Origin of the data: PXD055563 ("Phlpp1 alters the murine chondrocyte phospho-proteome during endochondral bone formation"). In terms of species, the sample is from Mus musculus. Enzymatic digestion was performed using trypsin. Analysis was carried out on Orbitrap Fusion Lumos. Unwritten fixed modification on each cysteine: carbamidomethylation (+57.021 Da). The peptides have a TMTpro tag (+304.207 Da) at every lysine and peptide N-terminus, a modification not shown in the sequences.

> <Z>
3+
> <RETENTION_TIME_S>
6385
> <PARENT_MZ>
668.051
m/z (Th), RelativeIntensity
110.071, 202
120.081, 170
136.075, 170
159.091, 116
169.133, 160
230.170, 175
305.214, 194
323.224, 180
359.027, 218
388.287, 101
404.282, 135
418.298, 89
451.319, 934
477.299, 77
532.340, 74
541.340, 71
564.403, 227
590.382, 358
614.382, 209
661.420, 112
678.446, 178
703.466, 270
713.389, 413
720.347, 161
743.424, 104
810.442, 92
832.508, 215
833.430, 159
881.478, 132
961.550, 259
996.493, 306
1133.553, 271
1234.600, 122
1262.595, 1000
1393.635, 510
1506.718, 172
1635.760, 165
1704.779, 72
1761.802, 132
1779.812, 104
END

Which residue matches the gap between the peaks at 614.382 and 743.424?
For a gap of 129.042, the match is glutamate (E), with residue mass 129.043.

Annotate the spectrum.
136.08 [imm. Y], 305.21 [tag ion], 451.32 [y1], 477.30 [b2], 590.38 [b3], 614.38 [y2], 703.47 [b4], 743.42 [y3], 832.51 [b5], 961.55 [b6]

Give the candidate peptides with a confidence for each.
* TALIEEVAQEYK (99%)